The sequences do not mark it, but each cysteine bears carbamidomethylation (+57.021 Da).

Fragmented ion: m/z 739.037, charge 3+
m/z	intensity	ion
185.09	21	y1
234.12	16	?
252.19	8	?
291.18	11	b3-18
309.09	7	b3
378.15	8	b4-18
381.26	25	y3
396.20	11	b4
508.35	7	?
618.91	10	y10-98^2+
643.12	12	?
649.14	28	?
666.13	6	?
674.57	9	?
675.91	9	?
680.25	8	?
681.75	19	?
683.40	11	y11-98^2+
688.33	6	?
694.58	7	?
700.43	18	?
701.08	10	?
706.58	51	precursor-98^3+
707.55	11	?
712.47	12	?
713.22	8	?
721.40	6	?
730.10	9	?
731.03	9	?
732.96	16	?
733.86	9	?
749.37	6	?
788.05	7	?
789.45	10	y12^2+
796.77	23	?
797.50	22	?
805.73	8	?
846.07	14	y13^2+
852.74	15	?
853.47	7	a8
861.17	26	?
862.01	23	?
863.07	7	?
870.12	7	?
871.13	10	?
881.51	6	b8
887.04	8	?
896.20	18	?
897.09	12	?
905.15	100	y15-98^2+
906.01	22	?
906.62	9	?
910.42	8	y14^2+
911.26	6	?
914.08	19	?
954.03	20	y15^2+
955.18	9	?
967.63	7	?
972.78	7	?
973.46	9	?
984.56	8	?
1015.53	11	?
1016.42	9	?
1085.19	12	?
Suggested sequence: GDK[+8.0142]SELNEIK[+8.0142]ENQR[+10.0083]S[+79.9663]PVR[+10.0083]
Probability: 0.99
Modifications: a heavy SILAC label on K3, a heavy SILAC label on K10, a heavy SILAC label on R14, phosphorylation on S15 and a heavy SILAC label on R18
Monoisotopic mass: 2214.0880 Da
Bond coverage: 7 of 17
Source protein: Peptidyl-prolyl cis-trans isomerase G (PPIG, Q13427)
Species: Homo sapiens
Measured neutral mass: 2214.089 Da
Order not shown by the fragments: G1-K3, N7-E8, I9-S15, P16-V17

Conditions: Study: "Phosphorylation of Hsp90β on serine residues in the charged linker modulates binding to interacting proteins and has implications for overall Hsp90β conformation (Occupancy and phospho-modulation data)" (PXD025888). The sample was prepared from Homo sapiens. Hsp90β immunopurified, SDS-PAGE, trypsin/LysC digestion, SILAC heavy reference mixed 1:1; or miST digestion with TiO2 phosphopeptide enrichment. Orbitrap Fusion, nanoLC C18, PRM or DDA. Acquisition instrument: Orbitrap Fusion. Low-resolution MS/MS; allow 0.5 m/z on fragment masses.